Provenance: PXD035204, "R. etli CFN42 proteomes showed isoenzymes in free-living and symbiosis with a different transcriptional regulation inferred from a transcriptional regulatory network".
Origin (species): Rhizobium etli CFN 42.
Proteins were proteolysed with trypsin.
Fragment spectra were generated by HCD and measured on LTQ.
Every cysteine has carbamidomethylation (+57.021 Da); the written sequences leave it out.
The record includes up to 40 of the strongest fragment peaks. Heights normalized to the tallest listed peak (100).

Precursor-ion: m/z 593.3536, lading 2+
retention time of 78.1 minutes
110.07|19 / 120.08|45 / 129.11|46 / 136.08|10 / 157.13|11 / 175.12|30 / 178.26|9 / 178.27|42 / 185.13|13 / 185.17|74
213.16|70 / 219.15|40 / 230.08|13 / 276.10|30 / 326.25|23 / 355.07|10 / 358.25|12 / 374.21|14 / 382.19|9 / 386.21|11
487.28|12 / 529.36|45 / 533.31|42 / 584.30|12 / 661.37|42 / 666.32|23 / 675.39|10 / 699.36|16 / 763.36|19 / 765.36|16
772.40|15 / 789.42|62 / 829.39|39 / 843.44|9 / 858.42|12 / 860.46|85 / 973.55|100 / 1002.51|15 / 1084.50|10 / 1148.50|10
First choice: LVLAQQGTSLR [99%]
Modified residues: none; Precursor error: +4.2 ppm; Share of listed intensity explained: 53%; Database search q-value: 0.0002; Observed mass: 1184.693 Da; Order taken from the database: L1-V2, G7-L10
Fragment matches: 157.13 internal LA-CO, 175.12 y1, 185.13 internal LA, 185.17 a2, 213.16 b2, 326.25 b3, 386.21 y7-H2O++, 487.28 y9++, 533.31 y5, 661.37 y6, 772.40 y7-NH3, 789.42 y7, 843.44 y8-NH3, 860.46 y8, 973.55 y9